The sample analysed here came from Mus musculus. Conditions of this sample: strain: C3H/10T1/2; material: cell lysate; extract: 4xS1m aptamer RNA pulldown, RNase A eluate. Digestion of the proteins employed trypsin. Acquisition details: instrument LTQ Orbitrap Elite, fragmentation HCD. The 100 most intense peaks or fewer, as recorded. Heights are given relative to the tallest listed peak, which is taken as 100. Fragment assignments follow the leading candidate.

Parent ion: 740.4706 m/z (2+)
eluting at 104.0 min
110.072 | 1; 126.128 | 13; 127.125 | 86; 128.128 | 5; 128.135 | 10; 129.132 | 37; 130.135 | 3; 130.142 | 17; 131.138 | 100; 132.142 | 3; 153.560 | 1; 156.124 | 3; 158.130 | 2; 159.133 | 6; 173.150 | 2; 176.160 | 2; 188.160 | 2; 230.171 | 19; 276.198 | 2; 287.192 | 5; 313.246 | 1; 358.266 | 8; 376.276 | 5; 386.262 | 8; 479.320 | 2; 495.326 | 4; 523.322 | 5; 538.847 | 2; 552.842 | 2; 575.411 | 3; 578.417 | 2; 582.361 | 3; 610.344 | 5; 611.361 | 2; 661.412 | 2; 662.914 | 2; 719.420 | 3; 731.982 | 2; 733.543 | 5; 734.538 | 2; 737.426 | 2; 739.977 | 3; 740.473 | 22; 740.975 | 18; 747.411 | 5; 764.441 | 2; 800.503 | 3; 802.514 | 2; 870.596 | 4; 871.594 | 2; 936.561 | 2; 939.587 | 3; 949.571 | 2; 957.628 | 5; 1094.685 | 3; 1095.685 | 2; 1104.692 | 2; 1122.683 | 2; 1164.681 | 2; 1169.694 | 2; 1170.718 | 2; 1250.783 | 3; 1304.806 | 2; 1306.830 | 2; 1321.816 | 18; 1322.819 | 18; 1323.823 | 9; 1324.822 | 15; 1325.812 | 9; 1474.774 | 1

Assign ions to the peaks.
y(1) +K[+229.1629] at 376.276; y(2) +K[+229.1629] at 733.543; y(3) +H at 870.596; y(4) +S at 957.628; y(4)^2+ at 479.320; y(5) +H at 1094.685; b(1) +[+229.1629]-G at 287.192; b(2) +V at 386.262; b(3) +H at 523.322; b(4) +S at 610.344; b(5) +H at 747.411; b(6)^2+ +K[+229.1629] at 552.842; y(5)-H2O^2+ at 538.847; a(2) at 358.266; a(3) at 495.326; a(4) at 582.361; a(5) at 719.420; precursor^2+ at 740.473; Imm-H at 110.072; cleaved tag at 230.171; reporter at 126.128; reporter at 127.125; reporter at 128.128; reporter at 128.135; reporter at 129.132; reporter at 130.135; reporter at 130.142; reporter at 131.138; reporter isotope at 132.142; precursor^2+ isotope at 740.975; y(3) isotope at 871.594; y(5) isotope at 1095.685

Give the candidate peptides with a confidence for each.
[+229.1629]-GVHSHK[+229.1629]K[+229.1629]
Estimated confidence: 0.99

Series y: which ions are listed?
y1, y2, y3, y4 and y5.

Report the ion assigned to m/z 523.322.
The peak at m/z 523.322 is assigned to b(3), which represents the first 3 residues (GVH), charge 1+.

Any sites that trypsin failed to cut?
Missed cleavages: 1; C-terminal to K6.

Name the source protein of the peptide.
Large ribosomal subunit protein uL23 (Rpl23a, P62751), residues 31 to 37.